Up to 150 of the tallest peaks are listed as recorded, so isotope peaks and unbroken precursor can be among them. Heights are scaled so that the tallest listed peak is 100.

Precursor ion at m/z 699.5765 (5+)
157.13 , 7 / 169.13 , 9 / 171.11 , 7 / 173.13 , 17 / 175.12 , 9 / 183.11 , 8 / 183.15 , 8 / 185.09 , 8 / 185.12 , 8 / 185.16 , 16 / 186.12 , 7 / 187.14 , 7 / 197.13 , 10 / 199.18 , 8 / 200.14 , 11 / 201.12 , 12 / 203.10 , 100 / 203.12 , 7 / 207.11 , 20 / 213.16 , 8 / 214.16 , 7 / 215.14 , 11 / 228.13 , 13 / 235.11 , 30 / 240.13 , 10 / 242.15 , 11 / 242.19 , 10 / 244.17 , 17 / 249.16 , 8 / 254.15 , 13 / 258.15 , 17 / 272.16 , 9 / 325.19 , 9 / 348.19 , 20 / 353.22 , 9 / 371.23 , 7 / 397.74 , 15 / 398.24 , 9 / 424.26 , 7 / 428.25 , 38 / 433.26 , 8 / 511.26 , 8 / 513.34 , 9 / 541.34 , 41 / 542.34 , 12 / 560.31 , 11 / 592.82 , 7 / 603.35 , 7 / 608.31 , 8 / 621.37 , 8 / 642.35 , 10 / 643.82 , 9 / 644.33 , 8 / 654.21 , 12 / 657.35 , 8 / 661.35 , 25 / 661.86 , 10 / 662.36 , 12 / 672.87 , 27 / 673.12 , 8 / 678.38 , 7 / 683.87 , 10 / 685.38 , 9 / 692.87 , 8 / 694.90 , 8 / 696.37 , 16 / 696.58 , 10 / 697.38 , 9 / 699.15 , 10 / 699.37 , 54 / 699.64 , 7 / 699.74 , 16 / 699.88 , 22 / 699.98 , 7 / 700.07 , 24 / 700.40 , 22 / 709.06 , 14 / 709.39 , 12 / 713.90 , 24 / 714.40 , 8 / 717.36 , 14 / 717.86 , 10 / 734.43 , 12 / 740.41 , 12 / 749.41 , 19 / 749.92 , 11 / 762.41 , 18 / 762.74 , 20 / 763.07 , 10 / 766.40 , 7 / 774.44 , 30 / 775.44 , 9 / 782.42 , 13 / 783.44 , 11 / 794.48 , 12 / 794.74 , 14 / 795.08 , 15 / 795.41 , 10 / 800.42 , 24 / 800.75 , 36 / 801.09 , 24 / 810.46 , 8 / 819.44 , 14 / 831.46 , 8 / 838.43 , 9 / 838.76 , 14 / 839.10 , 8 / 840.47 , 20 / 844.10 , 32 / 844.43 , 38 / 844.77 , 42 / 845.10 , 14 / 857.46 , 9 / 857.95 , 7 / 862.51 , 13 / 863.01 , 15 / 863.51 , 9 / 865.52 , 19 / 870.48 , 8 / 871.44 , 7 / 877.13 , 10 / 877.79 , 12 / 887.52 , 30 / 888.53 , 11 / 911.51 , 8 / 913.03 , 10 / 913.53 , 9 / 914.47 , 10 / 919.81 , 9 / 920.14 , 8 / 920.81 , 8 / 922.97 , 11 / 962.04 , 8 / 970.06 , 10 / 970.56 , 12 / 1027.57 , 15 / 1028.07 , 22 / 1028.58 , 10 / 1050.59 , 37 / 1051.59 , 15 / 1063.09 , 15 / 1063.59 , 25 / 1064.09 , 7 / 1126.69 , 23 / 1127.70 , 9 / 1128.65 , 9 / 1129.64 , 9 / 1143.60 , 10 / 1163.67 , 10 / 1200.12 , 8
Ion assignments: {"175.12": "y1+", "397.74": "y7++", "433.26": "y8++", "734.43": "y13++", "862.51": "y16++", "913.03": "y17++", "970.06": "y18++", "1027.57": "y19++", "685.38": "y19+++", "1063.09": "y20++", "709.06": "y20+++", "762.41": "y21+++", "1200.12": "y22++", "800.42": "y22+++", "844.10": "y23+++", "877.13": "y24+++", "919.81": "y26+++", "171.11": "b1+", "258.15": "b2+", "371.23": "b3+", "428.25": "b4+", "541.34": "b5+", "794.48": "b8+", "865.52": "b9+", "678.38": "y6-NH3+", "240.13": "b2-H2O+", "353.22": "b3-H2O+", "513.34": "a5+", "228.13": "int. VGA", "254.15": "int. PVG", "325.19": "int. PVGA", "424.26": "int. PVGAV", "398.24": "y7++ iso1", "542.34": "b5+ iso1", "709.39": "y20+++ iso1", "762.74": "y21+++ iso1", "763.07": "y21+++ iso2", "800.75": "y22+++ iso1", "801.09": "y22+++ iso2", "844.43": "y23+++ iso1", "844.77": "y23+++ iso2", "845.10": "y23+++ iso3", "863.01": "y16++ iso1", "863.51": "y16++ iso2", "913.53": "y17++ iso1", "920.14": "y26+++ iso1", "970.56": "y18++ iso1", "1028.07": "y19++ iso1", "1028.58": "y19++ iso2", "1063.59": "y20++ iso1", "1064.09": "y20++ iso2"}
Candidates:
#1 (+57.02)-ISLGLPVGAVMNC(+57.02)ADNTGAKNLYVIAVHGIRGR	75%
#2 anything else	25%
Observed mass: 3492.846 Da

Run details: Organism(s): Drosophila melanogaster. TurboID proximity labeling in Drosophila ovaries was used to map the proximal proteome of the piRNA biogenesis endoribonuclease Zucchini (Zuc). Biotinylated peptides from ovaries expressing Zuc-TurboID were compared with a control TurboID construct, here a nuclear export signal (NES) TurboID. The sample: material: ovary; genotype: transgenic Zucchini-TurboID; treatment: bait: Zucchini-TurboID; extract: streptavidin-enriched biotinylated peptides. Proteins were proteolysed with trypsin. MS instrument: Orbitrap Eclipse | fragmentation: HCD.